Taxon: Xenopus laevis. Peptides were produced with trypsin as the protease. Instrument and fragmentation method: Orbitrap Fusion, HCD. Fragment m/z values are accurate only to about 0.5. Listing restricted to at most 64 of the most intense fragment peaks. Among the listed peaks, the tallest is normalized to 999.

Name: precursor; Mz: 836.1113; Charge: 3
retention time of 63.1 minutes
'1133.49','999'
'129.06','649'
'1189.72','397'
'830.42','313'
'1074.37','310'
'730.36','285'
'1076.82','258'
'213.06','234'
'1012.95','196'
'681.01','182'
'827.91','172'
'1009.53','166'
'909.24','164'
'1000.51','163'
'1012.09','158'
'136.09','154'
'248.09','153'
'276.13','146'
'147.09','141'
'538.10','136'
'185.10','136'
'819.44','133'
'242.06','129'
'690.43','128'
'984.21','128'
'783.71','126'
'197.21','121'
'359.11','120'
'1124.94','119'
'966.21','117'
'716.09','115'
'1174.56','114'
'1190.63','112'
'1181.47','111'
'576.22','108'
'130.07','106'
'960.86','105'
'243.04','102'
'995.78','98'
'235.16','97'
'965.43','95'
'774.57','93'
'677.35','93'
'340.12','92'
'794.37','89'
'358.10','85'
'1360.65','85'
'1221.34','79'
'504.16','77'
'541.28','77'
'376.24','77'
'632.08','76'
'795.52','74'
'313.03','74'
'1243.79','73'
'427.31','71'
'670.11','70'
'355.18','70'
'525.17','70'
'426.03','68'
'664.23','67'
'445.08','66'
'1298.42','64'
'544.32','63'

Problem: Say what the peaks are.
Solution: 147.09 y1 +K | 248.09 y2 +T | 376.24 y3 +Q | 576.22 y5 +SI | 1012.09 y18(2+) | 1076.82 y19(2+) +E | 1133.49 y20(2+) +L | 1189.72 y21(2+) +L | 242.06 b2 +KL | 355.18 b3 +L | 541.28 b5 +EG | 670.11 b6 +E | 909.24 b16(2+) | 966.21 b17(2+) +L | 1009.53 b18(2+) +S | 129.06 y1-18 | 358.10 y3-18 | 359.11 y3-17 | 677.35 b12-18(2+) | 1000.51 b18-18(2+) | 830.42 precursor-18(3+)

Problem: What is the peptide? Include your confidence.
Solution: KLLEGEESRLESGFQNLSIQTK
Estimated probability: 99%

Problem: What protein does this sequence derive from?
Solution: Keratin, type II cytoskeletal 8 (P08776), residues 401 to 422; number of other genes with the same peptide: 2.

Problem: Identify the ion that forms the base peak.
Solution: It is y20(2+) at m/z 1133.49: the last 20 residues (LEGEESRLESGFQNLSIQTK), charge 2+.